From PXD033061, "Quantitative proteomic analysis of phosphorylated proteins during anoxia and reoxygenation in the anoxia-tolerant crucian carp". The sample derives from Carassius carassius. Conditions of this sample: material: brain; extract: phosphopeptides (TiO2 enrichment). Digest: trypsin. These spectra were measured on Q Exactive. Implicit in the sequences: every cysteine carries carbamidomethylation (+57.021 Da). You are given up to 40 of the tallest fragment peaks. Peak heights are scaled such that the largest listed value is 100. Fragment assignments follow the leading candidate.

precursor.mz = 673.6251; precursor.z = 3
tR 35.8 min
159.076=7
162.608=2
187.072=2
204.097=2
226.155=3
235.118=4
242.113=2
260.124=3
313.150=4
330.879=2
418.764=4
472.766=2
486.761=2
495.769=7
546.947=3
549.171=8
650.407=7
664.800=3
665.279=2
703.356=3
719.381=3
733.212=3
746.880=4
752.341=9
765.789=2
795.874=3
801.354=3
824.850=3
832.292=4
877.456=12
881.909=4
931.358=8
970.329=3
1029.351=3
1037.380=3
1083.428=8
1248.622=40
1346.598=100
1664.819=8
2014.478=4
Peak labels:
  549.171 y(4)
  1029.351 y(8)
  801.354 y(13)²⁺
  159.076 b(2)
  260.124 b(3)
  877.456 b(9)
  495.769 b(10)²⁺
  733.212 y(6)-H3PO4
  832.292 y(7)-H3PO4
  931.358 y(8)-H3PO4
  752.341 y(13)-H3PO4²⁺
  795.874 y(14)-H3PO4²⁺
  881.909 y(16)-H3PO4²⁺
  242.113 b(3)-H2O
  313.150 b(4)-H2O
  486.761 b(10)-H2O²⁺
Peptide: SATASPKPHIVVDS[+79.9663]PHS[+79.9663]E
Confidence: confident
PTMs: phosphorylation on S14 and phosphorylation on S17 | Calculated mass: 2017.8548 Da | Mass error: -0.6 ppm | Bonds covered: 6 of 17 | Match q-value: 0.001 | Observed mass: 2017.853 Da | Order taken from the database: S1-A2, A4-S5, P6-H9, V11-S14, P15-E18